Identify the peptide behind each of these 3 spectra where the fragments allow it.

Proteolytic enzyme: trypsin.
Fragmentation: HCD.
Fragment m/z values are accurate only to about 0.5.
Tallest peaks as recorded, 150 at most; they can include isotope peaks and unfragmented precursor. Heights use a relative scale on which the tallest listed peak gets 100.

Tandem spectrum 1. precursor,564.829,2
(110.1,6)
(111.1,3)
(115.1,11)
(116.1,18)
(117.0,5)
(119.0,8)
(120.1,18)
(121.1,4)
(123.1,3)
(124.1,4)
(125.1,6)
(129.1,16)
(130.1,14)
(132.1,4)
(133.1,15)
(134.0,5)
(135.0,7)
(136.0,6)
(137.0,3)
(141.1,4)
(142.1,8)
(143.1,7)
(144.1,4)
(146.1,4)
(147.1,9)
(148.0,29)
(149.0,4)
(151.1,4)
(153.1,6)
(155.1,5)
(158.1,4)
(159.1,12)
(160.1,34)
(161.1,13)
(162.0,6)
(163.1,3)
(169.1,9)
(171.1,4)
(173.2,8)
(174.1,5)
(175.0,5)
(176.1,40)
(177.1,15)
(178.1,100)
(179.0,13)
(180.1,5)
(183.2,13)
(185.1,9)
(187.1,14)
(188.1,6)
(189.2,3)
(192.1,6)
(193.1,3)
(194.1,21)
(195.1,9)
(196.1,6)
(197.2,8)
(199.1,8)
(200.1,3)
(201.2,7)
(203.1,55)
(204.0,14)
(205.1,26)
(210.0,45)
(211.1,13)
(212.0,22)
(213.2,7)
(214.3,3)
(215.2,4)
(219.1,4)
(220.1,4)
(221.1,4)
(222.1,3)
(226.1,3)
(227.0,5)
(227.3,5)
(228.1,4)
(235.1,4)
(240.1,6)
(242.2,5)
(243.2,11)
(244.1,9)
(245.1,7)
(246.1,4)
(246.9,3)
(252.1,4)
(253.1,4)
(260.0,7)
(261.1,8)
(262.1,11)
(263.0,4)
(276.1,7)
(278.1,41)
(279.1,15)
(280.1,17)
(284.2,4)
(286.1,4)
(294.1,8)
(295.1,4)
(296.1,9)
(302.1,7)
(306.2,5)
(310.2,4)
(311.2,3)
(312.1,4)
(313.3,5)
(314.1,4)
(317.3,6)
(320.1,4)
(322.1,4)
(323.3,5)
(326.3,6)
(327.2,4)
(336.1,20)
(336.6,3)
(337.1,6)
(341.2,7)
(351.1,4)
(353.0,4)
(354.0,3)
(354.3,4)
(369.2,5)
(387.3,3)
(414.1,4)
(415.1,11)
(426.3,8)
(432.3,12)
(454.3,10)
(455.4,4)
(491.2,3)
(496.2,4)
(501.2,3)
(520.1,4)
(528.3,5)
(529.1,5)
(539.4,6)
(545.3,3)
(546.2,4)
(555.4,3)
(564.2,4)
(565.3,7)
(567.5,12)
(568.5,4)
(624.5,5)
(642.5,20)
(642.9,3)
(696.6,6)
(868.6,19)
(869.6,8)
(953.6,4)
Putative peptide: KLVIIEGDLE
Match probability: 0.90
Other possibilities: none close
Modifications: none
Molecular formula: C51H89N11O17
Theoretical neutral mass: 1127.6438 Da
Backbone bonds with an ion: 7 of 9
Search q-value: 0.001
Peak labels: 148.0 = y1 +E, 261.1 = y2 +L, 242.2 = b2 +KL, 341.2 = b3 +V, 454.3 = b4 +I, 567.5 = b5 +I, 696.6 = b6 +E, 868.6 = b8 +GD, 243.2 = y2-18, 415.1 = y4-18, 323.3 = b3-18, 313.3 = a3, 568.5 = b5 isotope, 869.6 = b8 isotope

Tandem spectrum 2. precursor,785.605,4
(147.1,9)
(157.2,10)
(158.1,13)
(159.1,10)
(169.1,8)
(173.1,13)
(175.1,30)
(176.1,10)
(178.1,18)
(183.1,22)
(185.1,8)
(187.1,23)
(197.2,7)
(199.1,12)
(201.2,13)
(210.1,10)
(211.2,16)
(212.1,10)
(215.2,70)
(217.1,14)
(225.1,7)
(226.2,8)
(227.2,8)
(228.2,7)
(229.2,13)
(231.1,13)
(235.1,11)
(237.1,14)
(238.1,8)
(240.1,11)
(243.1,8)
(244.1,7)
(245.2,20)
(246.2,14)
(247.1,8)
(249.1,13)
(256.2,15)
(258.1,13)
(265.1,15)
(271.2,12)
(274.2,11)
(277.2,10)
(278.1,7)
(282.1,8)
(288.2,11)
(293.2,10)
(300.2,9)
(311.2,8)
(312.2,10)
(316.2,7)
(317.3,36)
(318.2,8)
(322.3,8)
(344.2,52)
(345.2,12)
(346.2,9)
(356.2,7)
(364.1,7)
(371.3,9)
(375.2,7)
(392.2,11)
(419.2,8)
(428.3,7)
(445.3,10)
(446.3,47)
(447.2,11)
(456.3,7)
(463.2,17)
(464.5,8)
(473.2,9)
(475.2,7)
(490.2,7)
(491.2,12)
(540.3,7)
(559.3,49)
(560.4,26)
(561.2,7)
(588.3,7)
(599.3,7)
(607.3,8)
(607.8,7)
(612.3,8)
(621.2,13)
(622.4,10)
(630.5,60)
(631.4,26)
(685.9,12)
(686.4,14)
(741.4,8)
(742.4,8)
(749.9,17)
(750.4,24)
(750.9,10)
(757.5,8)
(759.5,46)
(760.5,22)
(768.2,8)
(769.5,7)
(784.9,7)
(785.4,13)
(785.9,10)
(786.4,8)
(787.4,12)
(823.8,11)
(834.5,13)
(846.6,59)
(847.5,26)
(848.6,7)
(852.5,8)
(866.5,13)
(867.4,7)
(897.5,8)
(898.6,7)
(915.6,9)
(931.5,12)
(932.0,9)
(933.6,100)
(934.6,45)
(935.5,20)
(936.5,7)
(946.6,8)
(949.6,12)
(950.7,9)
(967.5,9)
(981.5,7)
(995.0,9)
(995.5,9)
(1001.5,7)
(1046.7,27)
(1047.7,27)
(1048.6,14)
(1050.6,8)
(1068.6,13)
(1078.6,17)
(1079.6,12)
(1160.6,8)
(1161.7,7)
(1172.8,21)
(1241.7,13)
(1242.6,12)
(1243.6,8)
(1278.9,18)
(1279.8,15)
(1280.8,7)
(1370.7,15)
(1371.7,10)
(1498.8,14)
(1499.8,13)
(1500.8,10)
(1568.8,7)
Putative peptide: VDEFPLC[Carbamidomethyl]GH[Carbamidomethyl]MVSDEYEQLSSEALEAAR
Match probability: 0.45
Other possibilities: VDEFPLC[Carbamidomethyl]GHM[Carbamidomethyl]VSDEYEQLSSEALEAAR (prob. 0.10); VDEFPLC[Carbamidomethyl]GHMVSDEYE[Carbamidomethyl]QLSSEALEAAR (prob. 0.05); VDEFPLC[Carbamidomethyl]GHMVSDE[Carbamidomethyl]YEQLSSEALEAAR (prob. 0.05)
Peak labels (first sequence): 175.1 = y1 +R, 317.3 = y3 +AA, 446.3 = y4 +E, 559.3 = y5 +L, 630.5 = y6 +A, 759.5 = y7 +E, 846.6 = y8 +S, 933.6 = y9 +S, 1046.7 = y10 +L, 215.2 = b2 +VD, 344.2 = b3 +E, 491.2 = b4 +F, 588.3 = b5 +P, 157.2 = y1-18, 229.2 = y2-17, 300.2 = y3-17, 428.3 = y4-18, 197.2 = b2-18, 473.2 = b4-18, 187.1 = a2, 316.2 = a3, 741.4 = y7-18 or y19^3, 447.2 = y4 isotope, 631.4 = y6 isotope, 760.5 = y7 isotope, 847.5 = y8 isotope, 934.6 = y9 isotope

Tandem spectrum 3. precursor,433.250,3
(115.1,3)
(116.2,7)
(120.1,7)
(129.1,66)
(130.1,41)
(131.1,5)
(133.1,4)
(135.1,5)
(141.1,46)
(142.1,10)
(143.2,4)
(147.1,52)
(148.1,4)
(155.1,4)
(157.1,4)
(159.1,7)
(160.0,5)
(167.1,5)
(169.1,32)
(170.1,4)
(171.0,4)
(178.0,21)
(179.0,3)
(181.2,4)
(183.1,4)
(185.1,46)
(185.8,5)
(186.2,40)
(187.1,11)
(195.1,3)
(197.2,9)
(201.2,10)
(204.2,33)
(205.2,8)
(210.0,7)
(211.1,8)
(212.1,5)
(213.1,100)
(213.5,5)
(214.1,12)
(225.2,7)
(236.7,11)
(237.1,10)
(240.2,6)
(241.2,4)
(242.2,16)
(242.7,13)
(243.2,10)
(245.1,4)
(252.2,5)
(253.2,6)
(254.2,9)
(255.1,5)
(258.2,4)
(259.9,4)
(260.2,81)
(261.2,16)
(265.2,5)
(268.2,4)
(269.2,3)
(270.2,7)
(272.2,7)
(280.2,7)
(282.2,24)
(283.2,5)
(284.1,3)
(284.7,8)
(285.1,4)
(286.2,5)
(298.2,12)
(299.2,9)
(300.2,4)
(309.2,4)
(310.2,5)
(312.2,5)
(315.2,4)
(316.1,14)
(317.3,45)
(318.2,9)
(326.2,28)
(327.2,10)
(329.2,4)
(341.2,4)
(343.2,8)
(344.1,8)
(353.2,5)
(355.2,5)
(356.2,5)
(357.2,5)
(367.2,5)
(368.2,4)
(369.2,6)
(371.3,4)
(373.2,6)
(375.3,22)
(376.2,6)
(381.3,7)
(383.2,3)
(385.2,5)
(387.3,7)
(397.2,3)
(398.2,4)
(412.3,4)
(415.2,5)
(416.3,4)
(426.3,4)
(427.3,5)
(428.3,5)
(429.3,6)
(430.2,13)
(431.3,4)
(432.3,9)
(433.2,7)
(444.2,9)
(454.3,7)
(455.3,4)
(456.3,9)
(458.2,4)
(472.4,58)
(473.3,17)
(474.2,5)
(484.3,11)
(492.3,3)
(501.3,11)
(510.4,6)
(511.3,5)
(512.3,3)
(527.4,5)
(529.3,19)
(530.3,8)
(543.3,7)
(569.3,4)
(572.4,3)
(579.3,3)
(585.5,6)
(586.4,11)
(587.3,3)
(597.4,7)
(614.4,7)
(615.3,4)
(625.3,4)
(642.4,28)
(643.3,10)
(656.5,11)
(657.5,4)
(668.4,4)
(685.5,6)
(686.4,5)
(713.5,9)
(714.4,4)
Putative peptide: VLKE[Carbamidomethyl]DALPDLK
Match probability: 0.30
Other possibilities: [Carbamidomethyl]-VLKEDALPDLK (prob. 0.25); VLK[Carbamidomethyl]EDALPDLK (prob. 0.10); VLKED[Carbamidomethyl]ALPDLK (prob. 0.10)
Peak labels (first sequence): 147.1 = y1 +K, 260.2 = y2 +L, 375.3 = y3 +D, 472.4 = y4 +P, 236.7 = y4^2, 656.5 = y6 +AL, 213.1 = b2 +VL, 527.4 = b4 +KE[Carbamidomethyl], 642.4 = b5 +D, 713.5 = b6 +A, 129.1 = y1-18, 242.2 = y2-18, 185.1 = a2, 376.2 = y3 isotope, 473.3 = y4 isotope, 643.3 = b5 isotope, 657.5 = y6 isotope, 714.4 = b6 isotope